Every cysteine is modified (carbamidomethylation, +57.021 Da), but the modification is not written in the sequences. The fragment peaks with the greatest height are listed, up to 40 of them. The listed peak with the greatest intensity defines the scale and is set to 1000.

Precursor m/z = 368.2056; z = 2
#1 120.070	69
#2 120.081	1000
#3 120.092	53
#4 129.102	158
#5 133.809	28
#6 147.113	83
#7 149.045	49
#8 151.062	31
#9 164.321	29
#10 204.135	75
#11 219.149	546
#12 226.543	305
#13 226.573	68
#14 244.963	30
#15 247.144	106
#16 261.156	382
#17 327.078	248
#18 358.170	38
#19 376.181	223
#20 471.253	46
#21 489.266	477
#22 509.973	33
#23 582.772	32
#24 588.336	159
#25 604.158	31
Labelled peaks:
120.08  Imm-F
219.15  a2
489.27  y5
261.16  y3
376.18  y4
588.34  y6
129.10  y1-18
247.14  b2
147.11  y1
204.14  y2
471.25  y5-18
358.17  y4-18
Sequence: FVIDGGK
Posterior probability: 0.99
Other contenders: n/a
Formula: C34H54N8O10
Calculated mass: 734.3963 Da
Matched intensity: 77%
Bond coverage: 6 of 6
Neutral mass: 734.397 Da
Order not shown by the fragments: none

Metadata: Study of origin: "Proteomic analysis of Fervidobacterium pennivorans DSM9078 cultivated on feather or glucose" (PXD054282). Organism(s): Fervidobacterium pennivorans DSM 9078. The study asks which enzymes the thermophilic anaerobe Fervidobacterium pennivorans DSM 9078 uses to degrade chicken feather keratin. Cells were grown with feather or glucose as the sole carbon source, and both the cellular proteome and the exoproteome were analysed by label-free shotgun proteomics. Experimental condition: strain: DSM 9078; genome: CP003260. Cleaved with trypsin. Source instrument: Orbitrap Exploris 480.